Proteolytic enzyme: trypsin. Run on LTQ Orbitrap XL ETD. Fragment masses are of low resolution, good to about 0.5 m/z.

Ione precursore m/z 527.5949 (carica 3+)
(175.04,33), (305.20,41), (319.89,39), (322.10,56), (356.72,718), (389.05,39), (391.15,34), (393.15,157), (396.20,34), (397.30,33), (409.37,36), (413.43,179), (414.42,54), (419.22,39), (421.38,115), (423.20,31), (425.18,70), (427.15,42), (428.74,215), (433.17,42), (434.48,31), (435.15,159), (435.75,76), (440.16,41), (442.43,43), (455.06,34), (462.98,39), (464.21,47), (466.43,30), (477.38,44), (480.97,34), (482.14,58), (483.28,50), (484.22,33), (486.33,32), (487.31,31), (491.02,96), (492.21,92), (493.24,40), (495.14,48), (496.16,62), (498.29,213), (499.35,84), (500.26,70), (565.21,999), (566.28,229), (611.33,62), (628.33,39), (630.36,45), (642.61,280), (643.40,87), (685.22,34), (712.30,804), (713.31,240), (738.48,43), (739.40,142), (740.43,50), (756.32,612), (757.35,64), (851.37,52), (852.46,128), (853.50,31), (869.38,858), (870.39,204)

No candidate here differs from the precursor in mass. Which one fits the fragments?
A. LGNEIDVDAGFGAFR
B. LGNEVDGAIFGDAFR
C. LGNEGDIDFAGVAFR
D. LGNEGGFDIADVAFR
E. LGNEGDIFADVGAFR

LGNEVDGAIFGDAFR, option B. Matches (b and y ions) = 5 for A, 13 for B, 6 for C, 6 for D and 5 for E.

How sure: almost certain
Annotated peaks:
175.04  y1
322.10  y2
356.72  y6^2
393.15  y3
413.43  y7^2
435.15  b9^2
477.38  y9^2
496.16  b5-NH3
565.21  y5
566.28  y5 13C
628.33  b6
685.22  b7
712.30  y6
713.31  y6 13C
756.32  b8
757.35  b8 13C
851.37  b9-H2O
869.38  b9
870.39  b9 13C